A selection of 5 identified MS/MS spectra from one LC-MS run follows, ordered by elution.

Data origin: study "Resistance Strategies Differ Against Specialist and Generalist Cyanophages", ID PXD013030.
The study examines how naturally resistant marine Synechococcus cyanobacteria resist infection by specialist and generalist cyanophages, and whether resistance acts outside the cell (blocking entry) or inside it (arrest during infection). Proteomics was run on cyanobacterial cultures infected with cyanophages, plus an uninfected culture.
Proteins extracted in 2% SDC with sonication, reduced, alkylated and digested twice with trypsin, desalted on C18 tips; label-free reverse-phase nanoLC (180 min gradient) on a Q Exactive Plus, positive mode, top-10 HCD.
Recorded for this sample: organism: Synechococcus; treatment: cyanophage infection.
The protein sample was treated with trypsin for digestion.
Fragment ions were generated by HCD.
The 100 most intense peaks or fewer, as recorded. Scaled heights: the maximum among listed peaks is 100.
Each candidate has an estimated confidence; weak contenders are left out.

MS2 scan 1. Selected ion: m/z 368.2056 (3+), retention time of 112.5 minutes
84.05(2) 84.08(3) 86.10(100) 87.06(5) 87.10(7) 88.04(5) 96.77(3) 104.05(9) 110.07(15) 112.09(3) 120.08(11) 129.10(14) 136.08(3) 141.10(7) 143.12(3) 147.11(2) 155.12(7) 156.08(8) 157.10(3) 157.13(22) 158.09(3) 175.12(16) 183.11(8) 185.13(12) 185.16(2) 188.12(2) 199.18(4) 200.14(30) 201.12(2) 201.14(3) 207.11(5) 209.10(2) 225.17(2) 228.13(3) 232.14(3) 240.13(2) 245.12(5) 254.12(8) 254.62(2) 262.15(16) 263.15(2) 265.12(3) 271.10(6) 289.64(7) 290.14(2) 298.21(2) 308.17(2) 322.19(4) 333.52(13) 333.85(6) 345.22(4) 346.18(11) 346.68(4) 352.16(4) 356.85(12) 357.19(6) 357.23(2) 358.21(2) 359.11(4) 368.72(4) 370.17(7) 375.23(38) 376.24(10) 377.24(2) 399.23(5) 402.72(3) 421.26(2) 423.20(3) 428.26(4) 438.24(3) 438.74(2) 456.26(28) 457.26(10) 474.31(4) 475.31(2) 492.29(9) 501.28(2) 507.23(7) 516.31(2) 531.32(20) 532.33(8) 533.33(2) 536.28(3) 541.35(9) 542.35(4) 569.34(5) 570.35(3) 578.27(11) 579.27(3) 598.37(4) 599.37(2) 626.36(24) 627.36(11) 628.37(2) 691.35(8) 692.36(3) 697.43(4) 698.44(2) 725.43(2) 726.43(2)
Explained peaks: 86.10 Imm-L/I | 87.06 a1 | 87.10 Imm-L/I iso1 | 88.04 Imm-D | 110.07 Imm-H | 156.08 y1 | 200.14 a2 | 201.14 a2 iso1 | 228.13 b2 | 254.12 y4(2+) | 254.62 y4(2+) iso1 | 271.10 y2 | 289.64 y5(2+) | 290.14 y5(2+) iso1 | 298.21 internal IAI | 308.17 internal AHV | 322.19 internal IAH | 346.18 y6(2+) | 346.68 y6(2+) iso1 | 352.16 y3-18 | 370.17 y3 | 402.72 y7(2+) | 421.26 internal IAHV | 423.20 internal AHVD | 438.24 y8(2+) | 438.74 y8(2+) iso1 | 507.23 y4 | 578.27 y5 | 579.27 y5 iso1 | 691.35 y6 | 692.36 y6 iso1
Suggested sequence: NIAIIAHVDH
Probability correct: 0.99
Formula: C49H79N15O14; Intensity explained: 38%; Termini: one end was not made by the enzyme

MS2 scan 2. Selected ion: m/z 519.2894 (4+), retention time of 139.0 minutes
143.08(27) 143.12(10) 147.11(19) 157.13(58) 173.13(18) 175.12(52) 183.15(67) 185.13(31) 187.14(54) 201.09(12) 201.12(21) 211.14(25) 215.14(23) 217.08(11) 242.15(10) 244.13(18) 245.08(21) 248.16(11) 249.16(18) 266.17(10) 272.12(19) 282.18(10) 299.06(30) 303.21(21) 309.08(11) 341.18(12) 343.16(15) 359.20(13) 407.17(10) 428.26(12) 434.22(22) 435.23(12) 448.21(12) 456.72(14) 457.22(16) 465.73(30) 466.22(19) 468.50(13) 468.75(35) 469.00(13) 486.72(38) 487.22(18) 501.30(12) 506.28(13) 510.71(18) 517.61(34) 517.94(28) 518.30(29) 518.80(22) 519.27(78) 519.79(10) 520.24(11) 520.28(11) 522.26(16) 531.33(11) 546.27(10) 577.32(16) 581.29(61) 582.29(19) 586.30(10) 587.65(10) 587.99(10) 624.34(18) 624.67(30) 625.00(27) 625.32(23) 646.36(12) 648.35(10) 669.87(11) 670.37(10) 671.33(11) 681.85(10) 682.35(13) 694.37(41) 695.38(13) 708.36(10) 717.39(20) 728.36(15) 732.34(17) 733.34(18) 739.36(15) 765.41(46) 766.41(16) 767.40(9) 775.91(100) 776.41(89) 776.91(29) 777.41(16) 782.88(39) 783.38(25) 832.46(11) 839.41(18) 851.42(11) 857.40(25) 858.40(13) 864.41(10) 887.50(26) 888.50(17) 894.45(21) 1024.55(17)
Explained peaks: 157.13 a2 | 175.12 y1 | 185.13 b2 | 242.15 internal GLA | 266.17 y4(2+) | 303.21 y2 | 341.18 internal PDK | 517.61 y13(3+) | 517.94 y13(3+) iso1 | 531.33 y4 | 587.65 y15(3+) | 587.99 y15(3+) iso1 | 669.87 y11(2+) | 670.37 y11(2+) iso1 | 717.39 y6 | 767.40 y13-17(2+) | 775.91 y13(2+) | 776.41 y13(2+) iso1 | 776.91 y13(2+) iso2 | 777.41 y13(2+) iso3 | 887.50 y8 | 888.50 y8 iso1 | 1024.55 y9
Suggested sequence: ALQPLPDKWHGLADVEKR picked at isotope +1
Probability correct: 0.99
Formula: C94H149N27O26; Intensity explained: 29%

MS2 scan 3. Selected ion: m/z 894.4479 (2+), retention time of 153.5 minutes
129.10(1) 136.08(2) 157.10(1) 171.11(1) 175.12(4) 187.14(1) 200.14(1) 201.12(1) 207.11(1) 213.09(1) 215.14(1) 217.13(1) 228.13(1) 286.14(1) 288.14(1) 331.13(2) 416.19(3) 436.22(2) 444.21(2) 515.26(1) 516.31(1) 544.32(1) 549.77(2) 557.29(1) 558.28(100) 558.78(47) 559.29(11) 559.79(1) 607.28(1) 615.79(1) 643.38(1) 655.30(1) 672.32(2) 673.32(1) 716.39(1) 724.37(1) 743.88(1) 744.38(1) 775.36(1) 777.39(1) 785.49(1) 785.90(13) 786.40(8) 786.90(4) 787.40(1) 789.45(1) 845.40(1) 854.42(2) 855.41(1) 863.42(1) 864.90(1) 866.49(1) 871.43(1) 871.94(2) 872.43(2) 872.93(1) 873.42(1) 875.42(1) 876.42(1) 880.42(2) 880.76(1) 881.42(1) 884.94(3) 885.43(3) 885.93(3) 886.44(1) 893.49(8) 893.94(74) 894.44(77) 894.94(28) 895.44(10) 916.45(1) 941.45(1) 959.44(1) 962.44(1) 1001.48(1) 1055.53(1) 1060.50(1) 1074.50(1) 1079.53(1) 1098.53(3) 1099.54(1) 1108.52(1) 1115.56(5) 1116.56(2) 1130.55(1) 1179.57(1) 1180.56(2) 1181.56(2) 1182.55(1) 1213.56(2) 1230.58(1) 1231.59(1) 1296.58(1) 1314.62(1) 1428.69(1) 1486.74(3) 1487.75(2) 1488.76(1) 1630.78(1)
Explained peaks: 175.12 y1 | 200.14 internal NL-28 | 213.09 internal DP | 228.13 internal NL | 331.13 b3 | 436.22 y7(2+) | 444.21 b4 | 549.77 y9-17(2+) | 557.29 b5 | 558.28 y9(2+) | 558.78 y9(2+) iso1 | 559.29 y9(2+) iso2 | 559.79 y9(2+) iso3 | 607.28 y10-17(2+) | 655.30 b6-17 | 672.32 b6 | 673.32 b6 iso1 | 777.39 y13-17(2+) | 785.90 y13(2+) | 786.40 y13(2+) iso1 | 786.90 y13(2+) iso2 | 787.40 y13(2+) iso3 | 854.42 y7-17 | 855.41 y7-17 iso1 | 871.43 y7 | 872.43 y7 iso1 | 884.94 precursor-18(2+) | 885.43 precursor-17(2+) | 885.93 precursor-17(2+) iso1 | 886.44 precursor-17(2+) iso2 | 893.94 precursor(2+) | 894.44 precursor(2+) iso1 | 894.94 precursor(2+) iso2 | 895.44 precursor(2+) iso3 | 1001.48 y8-17 | 1098.53 y9-17 | 1099.54 y9-17 iso1 | 1115.56 y9 | 1116.56 y9 iso1 | 1213.56 y10-17 | 1230.58 y10 | 1231.59 y10 iso1
Suggested sequence: TDNLLDPFPEEANRR picked at isotope +1
Probability correct: 0.90
Formula: C76H119N23O27; Intensity explained: 87%

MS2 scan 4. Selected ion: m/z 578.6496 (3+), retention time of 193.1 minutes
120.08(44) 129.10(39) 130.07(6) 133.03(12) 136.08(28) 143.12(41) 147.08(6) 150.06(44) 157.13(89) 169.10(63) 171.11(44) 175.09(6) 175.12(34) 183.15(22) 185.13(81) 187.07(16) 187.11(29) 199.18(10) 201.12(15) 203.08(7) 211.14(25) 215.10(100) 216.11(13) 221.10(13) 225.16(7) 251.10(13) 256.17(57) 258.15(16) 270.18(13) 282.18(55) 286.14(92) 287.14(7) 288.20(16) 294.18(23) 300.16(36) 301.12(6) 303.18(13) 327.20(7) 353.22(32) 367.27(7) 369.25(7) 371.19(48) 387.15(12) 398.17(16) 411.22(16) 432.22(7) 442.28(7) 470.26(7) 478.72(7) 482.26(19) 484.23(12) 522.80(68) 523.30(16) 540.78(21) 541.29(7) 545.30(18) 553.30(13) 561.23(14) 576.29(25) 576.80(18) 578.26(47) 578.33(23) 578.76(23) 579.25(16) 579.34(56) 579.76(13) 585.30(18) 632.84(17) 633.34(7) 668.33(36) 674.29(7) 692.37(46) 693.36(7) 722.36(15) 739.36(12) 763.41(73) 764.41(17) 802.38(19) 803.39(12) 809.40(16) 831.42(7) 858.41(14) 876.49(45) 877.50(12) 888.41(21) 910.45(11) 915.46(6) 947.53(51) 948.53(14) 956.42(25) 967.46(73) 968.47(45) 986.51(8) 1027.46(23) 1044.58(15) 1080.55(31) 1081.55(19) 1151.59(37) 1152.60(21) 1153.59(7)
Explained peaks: 120.08 Imm-F | 136.08 Imm-Y | 187.11 a2 | 215.10 b2 | 216.11 b2 iso1 | 256.17 internal ALA | 258.15 a3 | 286.14 b3 | 287.14 b3 iso1 | 294.18 y2 | 300.16 internal DAL | 369.25 internal ALAI | 371.19 internal DALA | 470.26 b5 | 484.23 y9(2+) | 540.78 y10(2+) | 576.29 y11(2+) | 576.80 y11(2+) iso1 | 585.30 y5 | 632.84 y12(2+) | 633.34 y12(2+) iso1 | 722.36 y6 | 809.40 y7 | 910.45 y8 | 967.46 y9 | 968.47 y9 iso1 | 1080.55 y10 | 1081.55 y10 iso1 | 1151.59 y11 | 1152.60 y11 iso1
Suggested sequence: VDALAIAIGTSHGAYKF
Probability correct: 0.99
Formula: C80H124N20O23; Intensity explained: 36%; Termini: one end was not made by the enzyme

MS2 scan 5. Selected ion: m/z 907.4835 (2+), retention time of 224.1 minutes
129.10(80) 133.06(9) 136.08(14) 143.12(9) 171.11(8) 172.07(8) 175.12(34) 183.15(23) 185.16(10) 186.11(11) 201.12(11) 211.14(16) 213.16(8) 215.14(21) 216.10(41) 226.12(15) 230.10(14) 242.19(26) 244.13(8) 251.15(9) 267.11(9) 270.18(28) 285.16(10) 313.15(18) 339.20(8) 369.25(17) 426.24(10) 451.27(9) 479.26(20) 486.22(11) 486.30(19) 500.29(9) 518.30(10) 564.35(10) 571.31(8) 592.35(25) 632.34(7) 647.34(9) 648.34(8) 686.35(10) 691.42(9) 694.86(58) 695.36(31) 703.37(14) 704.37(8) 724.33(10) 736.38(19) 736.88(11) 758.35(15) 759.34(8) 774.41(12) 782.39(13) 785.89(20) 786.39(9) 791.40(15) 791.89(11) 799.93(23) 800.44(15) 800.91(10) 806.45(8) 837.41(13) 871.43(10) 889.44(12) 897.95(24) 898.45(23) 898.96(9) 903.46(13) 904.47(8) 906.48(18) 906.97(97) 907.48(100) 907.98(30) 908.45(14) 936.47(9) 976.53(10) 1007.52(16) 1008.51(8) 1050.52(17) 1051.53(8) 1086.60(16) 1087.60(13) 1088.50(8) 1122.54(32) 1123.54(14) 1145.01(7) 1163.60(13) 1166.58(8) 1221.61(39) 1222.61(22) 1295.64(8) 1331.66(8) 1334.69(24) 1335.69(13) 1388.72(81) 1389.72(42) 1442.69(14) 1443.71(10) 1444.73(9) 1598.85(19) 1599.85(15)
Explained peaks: 175.12 y1 | 185.16 a2 | 213.16 b2 | 451.27 a4 | 479.26 b4 | 564.35 a5 | 592.35 b5 | 691.42 b6 | 724.33 y6 | 736.38 y13(2+) | 736.88 y13(2+) iso1 | 800.91 y14(2+) | 806.45 b7 | 837.41 y7 | 906.97 precursor(2+) | 907.48 precursor(2+) iso1 | 907.98 precursor(2+) iso2 | 936.47 y8 | 1007.52 y9 | 1008.51 y9 iso1 | 1122.54 y10 | 1123.54 y10 iso1 | 1221.61 y11 | 1222.61 y11 iso1 | 1334.69 y12 | 1335.69 y12 iso1
Suggested sequence: VLEHLVDAVLTFEGDR picked at isotope +1
Probability correct: 0.99
Formula: C81H129N21O26; Intensity explained: 33%